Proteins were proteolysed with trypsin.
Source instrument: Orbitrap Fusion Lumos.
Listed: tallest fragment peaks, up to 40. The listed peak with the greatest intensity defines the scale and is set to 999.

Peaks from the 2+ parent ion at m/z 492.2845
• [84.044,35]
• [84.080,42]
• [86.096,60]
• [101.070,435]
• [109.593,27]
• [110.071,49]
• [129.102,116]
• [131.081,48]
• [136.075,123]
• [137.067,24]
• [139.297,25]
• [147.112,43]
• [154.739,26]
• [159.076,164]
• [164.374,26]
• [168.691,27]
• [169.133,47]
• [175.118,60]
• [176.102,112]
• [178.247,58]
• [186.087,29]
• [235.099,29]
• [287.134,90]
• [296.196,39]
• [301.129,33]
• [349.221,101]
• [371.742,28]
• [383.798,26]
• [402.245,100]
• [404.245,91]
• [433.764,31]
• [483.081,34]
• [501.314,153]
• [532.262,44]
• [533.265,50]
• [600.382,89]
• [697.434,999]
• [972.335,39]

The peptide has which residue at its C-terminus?
Arginine (R).

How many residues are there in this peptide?
Number of residues: 9.

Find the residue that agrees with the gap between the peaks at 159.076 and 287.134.
The residue mass of glutamine (Q) is 128.059, which matches the gap of 128.058.

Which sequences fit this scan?
TGQPVVINR [99%]

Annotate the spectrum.
175.118: y1+, 402.245: y3+, 501.314: y4+, 600.382: y5+, 697.434: y6+, 349.221: y6++, 159.076: b2+, 287.134: b3+, 131.081: a2+, 186.087: int. GQ, 296.196: int. PVV, 84.044: immonium Q-NH3, 86.096: immonium L/I, 101.070: immonium Q